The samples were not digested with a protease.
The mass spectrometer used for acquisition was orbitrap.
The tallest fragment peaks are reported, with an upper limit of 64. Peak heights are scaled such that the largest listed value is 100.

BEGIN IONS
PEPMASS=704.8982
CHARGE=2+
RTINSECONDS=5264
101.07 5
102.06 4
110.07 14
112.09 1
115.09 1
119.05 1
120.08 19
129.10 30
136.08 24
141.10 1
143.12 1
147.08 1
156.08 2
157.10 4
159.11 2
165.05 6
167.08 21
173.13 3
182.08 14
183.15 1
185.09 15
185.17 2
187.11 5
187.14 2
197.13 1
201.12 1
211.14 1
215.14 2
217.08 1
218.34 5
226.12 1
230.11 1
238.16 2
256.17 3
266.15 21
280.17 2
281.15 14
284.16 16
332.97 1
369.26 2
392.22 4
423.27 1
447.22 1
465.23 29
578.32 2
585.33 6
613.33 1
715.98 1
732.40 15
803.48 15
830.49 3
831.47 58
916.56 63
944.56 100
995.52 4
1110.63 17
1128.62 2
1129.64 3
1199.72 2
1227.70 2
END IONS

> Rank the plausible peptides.
RVISEFVIPSVY - near certain, 99%

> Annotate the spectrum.
182.08 y1 +Y; 281.15 y2 +V; 465.23 y4 +PS; 578.32 y5 +I; 369.26 b3 +RVI; 585.33 b5 +SE; 732.40 b6 +F; 831.47 b7 +V; 944.56 b8 +I; 1227.70 b11 +PSV; 447.22 y4-H2O; 1110.63 b10-H2O; 803.48 a7; 916.56 a8; 1199.72 a11; 157.10 int PS-CO; 159.11 int SV-CO; 167.08 int PS-H2O; 173.13 int IS-CO; 183.15 int IP-CO; 185.09 int PS; 187.11 int SV; 201.12 int IS; 211.14 int IP; 217.08 int SE; 266.15 int PSV-H2O; 284.16 int PSV; 102.06 imm E; 112.09 imm R-NH3; 120.08 imm F; 136.08 imm Y

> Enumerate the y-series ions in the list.
y1, y2, y4 and y5.